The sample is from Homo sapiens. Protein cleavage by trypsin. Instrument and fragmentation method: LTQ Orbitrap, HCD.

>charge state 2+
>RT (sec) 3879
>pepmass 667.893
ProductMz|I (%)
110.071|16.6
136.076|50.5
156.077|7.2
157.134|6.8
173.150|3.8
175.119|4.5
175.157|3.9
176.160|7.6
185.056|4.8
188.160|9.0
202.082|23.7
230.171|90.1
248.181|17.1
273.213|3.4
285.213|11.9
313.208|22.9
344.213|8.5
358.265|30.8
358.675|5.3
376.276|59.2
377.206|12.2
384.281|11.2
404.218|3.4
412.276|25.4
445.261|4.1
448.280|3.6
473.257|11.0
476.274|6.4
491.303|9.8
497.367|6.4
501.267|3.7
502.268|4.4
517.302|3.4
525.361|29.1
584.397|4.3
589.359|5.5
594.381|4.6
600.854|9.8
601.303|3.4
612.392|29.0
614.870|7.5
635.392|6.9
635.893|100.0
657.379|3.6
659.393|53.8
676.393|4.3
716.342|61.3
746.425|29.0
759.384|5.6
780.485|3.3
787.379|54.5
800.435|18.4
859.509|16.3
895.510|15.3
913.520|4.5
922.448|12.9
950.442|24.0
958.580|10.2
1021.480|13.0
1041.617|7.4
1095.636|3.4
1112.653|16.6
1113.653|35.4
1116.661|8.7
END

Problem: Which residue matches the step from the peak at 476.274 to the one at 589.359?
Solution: The two peaks differ by 113.085; this matches leucine or isoleucine (L/I), residue mass 113.084.

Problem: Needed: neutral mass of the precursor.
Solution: 1333.771 Da, obtained as 2 × (m/z − 1.00728).

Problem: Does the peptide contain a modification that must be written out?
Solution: Yes, modified as follows: a TMT 6/10/11-plex tag on the N-terminus, oxidation on M1 and a TMT 6/10/11-plex tag on K8.

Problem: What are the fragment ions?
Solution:
* 376.276 = y1 +K(tmt)
* 491.303 = y2 +D
* 659.393 = y4 +PA
* 746.425 = y5 +S
* 859.509 = y6 +L
* 958.580 = y7 +V
* 377.206 = b1 +(tmt)-M(ox)
* 476.274 = b2 +V
* 589.359 = b3 +L
* 676.393 = b4 +S
* 358.265 = y1-H2O
* 412.276 = b2-CH4SO
* 525.361 = b3-CH4SO
* 612.392 = b4-CH4SO
* 780.485 = b6-CH4SO
* 895.510 = b7-CH4SO
* 448.280 = a2
* 635.893 = prec-CH4SO^2+
* 230.171 = whole tag

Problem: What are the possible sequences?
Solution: {"(tmt)-M(ox)VLSPADK(tmt)": 0.99}